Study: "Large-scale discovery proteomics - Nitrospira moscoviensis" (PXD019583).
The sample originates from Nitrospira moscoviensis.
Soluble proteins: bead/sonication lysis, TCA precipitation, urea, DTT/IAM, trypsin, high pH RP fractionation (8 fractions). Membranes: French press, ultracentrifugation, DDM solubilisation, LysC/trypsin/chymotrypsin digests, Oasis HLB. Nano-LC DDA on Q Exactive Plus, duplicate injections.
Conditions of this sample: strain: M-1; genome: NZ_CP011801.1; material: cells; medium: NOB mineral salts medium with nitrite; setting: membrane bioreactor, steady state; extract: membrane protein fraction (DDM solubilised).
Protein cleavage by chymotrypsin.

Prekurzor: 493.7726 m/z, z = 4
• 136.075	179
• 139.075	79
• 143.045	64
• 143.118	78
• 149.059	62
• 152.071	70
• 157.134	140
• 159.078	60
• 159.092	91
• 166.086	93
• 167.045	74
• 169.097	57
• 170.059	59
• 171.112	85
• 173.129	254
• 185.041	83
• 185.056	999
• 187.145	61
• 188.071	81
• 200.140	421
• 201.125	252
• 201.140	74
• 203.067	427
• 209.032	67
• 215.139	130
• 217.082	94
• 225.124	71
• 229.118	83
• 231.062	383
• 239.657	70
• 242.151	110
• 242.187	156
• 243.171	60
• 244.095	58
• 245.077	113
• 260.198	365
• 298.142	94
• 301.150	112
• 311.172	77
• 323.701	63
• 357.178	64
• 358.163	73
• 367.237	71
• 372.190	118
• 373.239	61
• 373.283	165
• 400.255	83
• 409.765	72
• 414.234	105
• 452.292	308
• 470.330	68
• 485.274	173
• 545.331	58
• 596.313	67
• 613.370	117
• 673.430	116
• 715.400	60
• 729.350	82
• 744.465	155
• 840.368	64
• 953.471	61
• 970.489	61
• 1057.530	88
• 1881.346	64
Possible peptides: {"DDLAKSLQDEIAKGDIKL": "90%"}
Modified residues: none | Molecular formula: C85H146N22O31 | Calculated monoisotopic mass: 1971.0524 Da | Error: +4.5 ppm | Explained intensity: 31% | Bonds covered: 7 of 17 | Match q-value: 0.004 | Observed mass: 1971.061 Da | Cleavage: one end was not made by the enzyme
Fragment matches:
187.145 → y3 2+
203.067 → a2
231.062 → b2
242.187 → y2-H2O
243.171 → y2-NH3
260.198 → y2
301.150 → internal KGD
357.178 → internal LQD
358.163 → internal DEI
372.190 → internal AKGD
373.283 → y3
400.255 → internal LAKS
414.234 → internal KGDI
545.331 → y5
673.430 → y6
715.400 → y13 2+
744.465 → y7